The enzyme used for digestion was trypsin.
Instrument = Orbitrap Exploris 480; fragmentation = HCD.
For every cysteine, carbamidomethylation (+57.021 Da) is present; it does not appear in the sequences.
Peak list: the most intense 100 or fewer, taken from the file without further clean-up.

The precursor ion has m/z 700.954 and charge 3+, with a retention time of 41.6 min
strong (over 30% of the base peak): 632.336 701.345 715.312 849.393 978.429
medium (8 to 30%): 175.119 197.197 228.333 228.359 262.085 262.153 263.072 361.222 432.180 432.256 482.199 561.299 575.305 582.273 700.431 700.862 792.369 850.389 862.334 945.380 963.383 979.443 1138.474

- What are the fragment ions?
  175.119 y1 +R, 262.153 y2 +S, 361.222 y3 +V, 432.256 y4 +A, 561.299 y5 +E, 632.336 y6 +A, 792.369 y7 +C, 849.393 y8 +G, 978.429 y9 +E, 1138.474 y10 +C, 715.312 b6, 862.334 b7 +M(ox), 963.383 b8 +T, 482.199 b8++, 582.273 b5-H2O, 945.380 b8-H2O, 262.085 internal-TC, 263.072 internal-DM(ox), 850.389 y8 M+1

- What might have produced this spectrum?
  HEFSVDM(ox)TCEGCAEAVSR [99%]